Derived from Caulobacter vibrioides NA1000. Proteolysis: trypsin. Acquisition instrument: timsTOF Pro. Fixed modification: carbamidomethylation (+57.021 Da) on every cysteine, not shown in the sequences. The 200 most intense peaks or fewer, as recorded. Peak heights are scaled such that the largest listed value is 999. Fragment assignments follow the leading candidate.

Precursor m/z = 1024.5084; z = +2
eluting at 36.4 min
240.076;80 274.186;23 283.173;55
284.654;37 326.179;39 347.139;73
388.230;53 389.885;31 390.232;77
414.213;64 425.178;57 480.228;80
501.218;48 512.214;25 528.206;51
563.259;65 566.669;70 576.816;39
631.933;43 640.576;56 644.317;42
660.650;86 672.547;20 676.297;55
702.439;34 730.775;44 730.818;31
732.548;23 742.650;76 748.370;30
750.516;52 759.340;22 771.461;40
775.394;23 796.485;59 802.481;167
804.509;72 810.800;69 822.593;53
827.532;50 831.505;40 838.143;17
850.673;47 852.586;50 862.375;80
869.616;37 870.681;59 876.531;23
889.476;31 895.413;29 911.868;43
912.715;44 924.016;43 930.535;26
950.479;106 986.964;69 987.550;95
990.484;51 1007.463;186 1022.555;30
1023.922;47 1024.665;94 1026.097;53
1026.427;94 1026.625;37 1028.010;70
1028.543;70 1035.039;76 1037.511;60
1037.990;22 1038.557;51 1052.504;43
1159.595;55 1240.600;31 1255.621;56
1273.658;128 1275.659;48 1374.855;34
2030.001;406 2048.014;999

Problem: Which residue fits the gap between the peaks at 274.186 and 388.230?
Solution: The gap comes to 114.044. The residue that fits is asparagine (N), residue mass 114.043.

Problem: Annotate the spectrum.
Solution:
parent: 2048.014
y7: 802.481
y12: 1273.658
y18-NH3++: 950.479
y9: 987.550
b3: 347.139
y12-H2O: 1255.621
b6: 676.297
y11: 1159.595
y3: 388.230
y8: 930.535
y2: 274.186

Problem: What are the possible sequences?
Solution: MNTLTDVNGDGQTSLINVR [0.99]